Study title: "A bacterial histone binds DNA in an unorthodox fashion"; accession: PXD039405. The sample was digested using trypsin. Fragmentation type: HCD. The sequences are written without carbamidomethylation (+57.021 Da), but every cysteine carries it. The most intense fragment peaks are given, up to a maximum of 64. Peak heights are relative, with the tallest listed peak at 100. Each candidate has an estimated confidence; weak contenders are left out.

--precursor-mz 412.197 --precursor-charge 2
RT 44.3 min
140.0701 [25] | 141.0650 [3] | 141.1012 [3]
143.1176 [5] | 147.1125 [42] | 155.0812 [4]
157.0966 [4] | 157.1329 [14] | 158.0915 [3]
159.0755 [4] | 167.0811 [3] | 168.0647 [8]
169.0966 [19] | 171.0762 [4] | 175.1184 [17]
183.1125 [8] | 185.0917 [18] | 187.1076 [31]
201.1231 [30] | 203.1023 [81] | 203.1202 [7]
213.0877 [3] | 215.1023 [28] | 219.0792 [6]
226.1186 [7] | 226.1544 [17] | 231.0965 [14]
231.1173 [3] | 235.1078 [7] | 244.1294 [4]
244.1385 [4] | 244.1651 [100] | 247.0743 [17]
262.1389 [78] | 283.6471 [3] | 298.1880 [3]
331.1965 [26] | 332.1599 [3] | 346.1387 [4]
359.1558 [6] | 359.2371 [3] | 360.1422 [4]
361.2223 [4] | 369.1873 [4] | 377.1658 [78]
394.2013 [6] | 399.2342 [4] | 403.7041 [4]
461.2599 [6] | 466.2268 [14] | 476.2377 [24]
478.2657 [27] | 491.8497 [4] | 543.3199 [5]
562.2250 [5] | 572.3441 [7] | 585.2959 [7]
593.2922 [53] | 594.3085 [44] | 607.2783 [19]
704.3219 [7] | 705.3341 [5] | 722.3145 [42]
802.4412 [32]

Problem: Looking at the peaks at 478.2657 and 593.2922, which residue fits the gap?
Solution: Observed difference: 115.0265. Matching residue: aspartate (D). Residue mass: 115.0269.

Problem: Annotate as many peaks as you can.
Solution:
  147.1125 y1
  244.1651 y2
  331.1965 y3
  478.2657 y4
  593.2922 y5
  231.0965 b2
  226.1544 y2-18
  704.3219 y6-18
  213.0877 b2-18
  203.1023 a2
  332.1599 internal FSP

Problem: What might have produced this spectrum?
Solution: TEDFSPK (very strong)